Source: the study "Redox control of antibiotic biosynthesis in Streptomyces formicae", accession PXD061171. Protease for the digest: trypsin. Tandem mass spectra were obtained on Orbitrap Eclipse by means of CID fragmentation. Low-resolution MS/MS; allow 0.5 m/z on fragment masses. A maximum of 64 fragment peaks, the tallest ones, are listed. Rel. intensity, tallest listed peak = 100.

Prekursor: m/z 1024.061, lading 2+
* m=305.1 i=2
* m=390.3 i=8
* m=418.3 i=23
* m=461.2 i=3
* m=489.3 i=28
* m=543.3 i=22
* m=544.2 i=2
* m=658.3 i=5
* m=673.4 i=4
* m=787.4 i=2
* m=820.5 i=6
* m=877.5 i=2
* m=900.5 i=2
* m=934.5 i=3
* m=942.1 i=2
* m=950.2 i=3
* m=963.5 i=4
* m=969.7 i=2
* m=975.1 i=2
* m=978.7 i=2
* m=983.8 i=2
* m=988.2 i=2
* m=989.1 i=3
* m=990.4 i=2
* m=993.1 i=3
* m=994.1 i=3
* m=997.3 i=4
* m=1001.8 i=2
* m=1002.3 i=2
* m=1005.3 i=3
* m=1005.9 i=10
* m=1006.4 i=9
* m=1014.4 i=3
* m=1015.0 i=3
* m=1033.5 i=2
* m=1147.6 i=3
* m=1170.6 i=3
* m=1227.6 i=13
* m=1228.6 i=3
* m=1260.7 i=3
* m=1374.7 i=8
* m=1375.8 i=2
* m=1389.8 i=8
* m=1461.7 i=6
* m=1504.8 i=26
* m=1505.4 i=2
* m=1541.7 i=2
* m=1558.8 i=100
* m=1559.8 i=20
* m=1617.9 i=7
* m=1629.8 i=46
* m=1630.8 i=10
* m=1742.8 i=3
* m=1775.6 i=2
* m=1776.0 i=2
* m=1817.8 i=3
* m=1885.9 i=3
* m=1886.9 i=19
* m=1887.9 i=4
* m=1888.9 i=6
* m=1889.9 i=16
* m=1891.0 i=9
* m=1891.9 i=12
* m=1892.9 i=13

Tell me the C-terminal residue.
Arginine, symbol R.

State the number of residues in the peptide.
A total of 17 residues.

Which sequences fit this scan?
#1 [+304.2071]-LAPSFGGVNLEDISAPR - 99%

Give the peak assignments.
543.3 [y5], 658.3 [y6], 787.4 [y7], 900.5 [y8], 1014.4 [y9], 1170.6 [y11], 1227.6 [y12], 1374.7 [y13], 1461.7 [y14], 1558.8 [y15], 1629.8 [y16], 418.3 [b1], 489.3 [b2], 673.4 [b4], 820.5 [b5], 877.5 [b6], 934.5 [b7], 1033.5 [b8], 1147.6 [b9], 1260.7 [b10], 1389.8 [b11], 1504.8 [b12], 1617.9 [b13], 1776.0 [b15], 1541.7 [y15-NH3], 390.3 [a1], 461.2 [a2], 1015.0 [parent-H2O 2+], 544.2 [y5 M+1], 1228.6 [y12 M+1], 1375.8 [y13 M+1], 1559.8 [y15 M+1], 1630.8 [y16 M+1]

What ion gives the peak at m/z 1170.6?
m/z 1170.6 is due to y11, that is, the last 11 residues (GVNLEDISAPR), charge 1+.